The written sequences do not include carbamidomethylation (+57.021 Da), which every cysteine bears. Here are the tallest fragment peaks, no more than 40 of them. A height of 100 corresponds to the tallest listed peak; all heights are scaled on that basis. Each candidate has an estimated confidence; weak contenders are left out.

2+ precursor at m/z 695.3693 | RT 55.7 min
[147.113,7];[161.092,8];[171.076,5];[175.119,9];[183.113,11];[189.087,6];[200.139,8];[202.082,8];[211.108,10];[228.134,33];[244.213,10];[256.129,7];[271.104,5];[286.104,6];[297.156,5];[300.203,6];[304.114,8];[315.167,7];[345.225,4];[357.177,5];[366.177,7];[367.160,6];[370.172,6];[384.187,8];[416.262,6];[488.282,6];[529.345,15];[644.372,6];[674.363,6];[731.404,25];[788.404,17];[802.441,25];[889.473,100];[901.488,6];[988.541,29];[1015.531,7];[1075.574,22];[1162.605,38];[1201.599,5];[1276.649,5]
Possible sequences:
- LNSSVSASDIAGLR (prob. 99%)
Monoisotopic mass: 1388.7260 Da
Intensity explained: 72%
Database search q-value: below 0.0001
Protein match: dihydropyrimidine dehydrogenase (NADP(+)) (EHI_012980, C4LX69)
Residues: 216-229
Organism: Entamoeba histolytica
Neutral mass: 1388.724 Da
Stretches of unproven order: G12-L13
Identified fragments:
| m/z | ion |
|---|---|
| 889.473 | y9 |
| 1162.605 | y12 |
| 228.134 | b2 |
| 988.541 | y10 |
| 802.441 | y8 |
| 731.404 | y7 |
| 1075.574 | y11 |
| 529.345 | y5 |
| 211.108 | b2-NH3 |
| 175.119 | y1 |
| 384.187 | b4-H2O |
| 202.082 | int. NS |
| 200.139 | a2 |
| 315.167 | b3 |
| 416.262 | y4 |
| 644.372 | y6 |
| 297.156 | b3-H2O |
| 1276.649 | y13 |
| 357.177 | int. DIAG |
| 345.225 | y3 |

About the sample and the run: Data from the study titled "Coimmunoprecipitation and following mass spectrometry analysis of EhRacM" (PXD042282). Species: Entamoeba histolytica HM-1:IMSS. Conditions of this sample: strain: HM-1:IMSS; material: trophozoites; genotype: HA-EhRacM overexpression; treatment: DSP crosslinking; medium: BIS medium; extract: anti-HA co-immunoprecipitation eluate. Digestion: trypsin. Tandem mass spectra were obtained on Orbitrap Fusion Lumos.